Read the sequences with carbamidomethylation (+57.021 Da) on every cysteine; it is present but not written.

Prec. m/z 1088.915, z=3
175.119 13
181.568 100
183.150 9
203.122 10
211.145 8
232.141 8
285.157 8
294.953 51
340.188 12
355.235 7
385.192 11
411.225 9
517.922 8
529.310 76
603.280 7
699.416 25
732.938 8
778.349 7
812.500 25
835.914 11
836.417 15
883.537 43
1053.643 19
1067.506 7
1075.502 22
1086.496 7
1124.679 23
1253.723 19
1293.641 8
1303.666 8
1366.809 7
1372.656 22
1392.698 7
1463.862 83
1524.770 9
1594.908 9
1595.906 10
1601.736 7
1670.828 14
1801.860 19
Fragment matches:
175.119 → y1 +R
529.310 → y5
699.416 → y6 +K(ac)
812.500 → y7 +L
883.537 → y8 +A
1053.643 → y9 +K(ac)
1124.679 → y10 +A
1253.723 → y11 +E
1366.809 → y12 +L
1463.862 → y13 +P
1594.908 → y14 +M
603.280 → b6
1670.828 → b15
835.914 → b15^2
1801.860 → b16 +M
203.122 → a2
183.150 → int(PL-CO)
211.145 → int(PL)
285.157 → int(K(ac)N)
340.188 → int(PLE)
355.235 → int(K(ac)AL)
411.225 → int(PLEA)
836.417 → b15^2 13C
1595.906 → y14 13C
Match: MVGDSLIVHDATK(ac)NFMPLEAK(ac)ALK(ac)PSGIR - 35%
Precursor neutral mass: 3263.723 Da

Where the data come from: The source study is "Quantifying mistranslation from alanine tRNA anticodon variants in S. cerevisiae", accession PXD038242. Source species: Saccharomyces cerevisiae. Proteolysis: trypsin. Instrument = Orbitrap Eclipse; fragmentation = HCD.